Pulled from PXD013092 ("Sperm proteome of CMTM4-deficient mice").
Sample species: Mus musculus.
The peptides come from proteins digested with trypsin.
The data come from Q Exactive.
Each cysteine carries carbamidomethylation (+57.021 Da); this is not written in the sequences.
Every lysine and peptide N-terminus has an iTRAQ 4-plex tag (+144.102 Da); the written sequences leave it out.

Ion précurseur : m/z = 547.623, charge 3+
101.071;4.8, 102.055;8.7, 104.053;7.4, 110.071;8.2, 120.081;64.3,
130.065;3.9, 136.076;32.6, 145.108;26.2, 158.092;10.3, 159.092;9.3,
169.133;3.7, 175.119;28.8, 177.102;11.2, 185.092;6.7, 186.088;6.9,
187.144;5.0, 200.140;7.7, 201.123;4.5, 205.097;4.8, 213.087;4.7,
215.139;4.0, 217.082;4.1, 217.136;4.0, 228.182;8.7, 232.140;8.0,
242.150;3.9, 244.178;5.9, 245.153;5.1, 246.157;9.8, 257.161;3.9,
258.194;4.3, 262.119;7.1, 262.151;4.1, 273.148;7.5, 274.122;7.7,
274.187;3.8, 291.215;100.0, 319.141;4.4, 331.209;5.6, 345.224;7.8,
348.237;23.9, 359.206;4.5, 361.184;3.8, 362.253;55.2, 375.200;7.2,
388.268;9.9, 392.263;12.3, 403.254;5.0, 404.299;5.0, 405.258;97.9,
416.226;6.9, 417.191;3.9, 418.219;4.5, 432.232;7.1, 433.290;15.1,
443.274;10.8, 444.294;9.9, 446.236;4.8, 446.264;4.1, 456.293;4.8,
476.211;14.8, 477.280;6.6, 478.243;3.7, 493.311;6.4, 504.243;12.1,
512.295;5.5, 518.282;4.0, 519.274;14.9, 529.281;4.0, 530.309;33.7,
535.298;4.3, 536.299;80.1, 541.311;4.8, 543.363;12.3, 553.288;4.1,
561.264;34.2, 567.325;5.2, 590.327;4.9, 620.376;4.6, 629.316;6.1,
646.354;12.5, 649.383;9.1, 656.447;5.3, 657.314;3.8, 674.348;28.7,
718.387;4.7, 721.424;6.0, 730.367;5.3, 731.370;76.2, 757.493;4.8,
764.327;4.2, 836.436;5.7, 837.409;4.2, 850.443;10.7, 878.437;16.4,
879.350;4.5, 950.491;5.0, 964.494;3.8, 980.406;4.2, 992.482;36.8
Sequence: TEEGLGFNIMGGK
Estimated probability: 99%
Mods: only the fixed ones | Explained intensity: 56% | Bond coverage: 12 of 12 | From protein: Protein lin-7 homolog C (Lin7c, O88952) | Protein positions: 99-111 | Observed mass: 1639.847 Da | Order taken from the database: none
Fragment ions: 102.055 is imm. E, 104.053 is imm. M, 120.081 is imm. F, 145.108 is cleaved tag, 177.102 is internal GF-CO, 205.097 is internal GF, 246.157 is b1, 262.119 is internal FN, 274.187 is y1-NH3, 291.215 is y1, 319.141 is internal GFN, 331.209 is y2-NH3, 348.237 is y2, 375.200 is b2, 405.258 is y3, 504.243 is b3, 519.274 is y4-NH3, 536.299 is y4, 561.264 is b4, 646.354 is a5, 649.383 is y5, 674.348 is b5, 731.370 is b6, 850.443 is a7, 878.437 is b7, 950.491 is y8-NH3, 992.482 is b8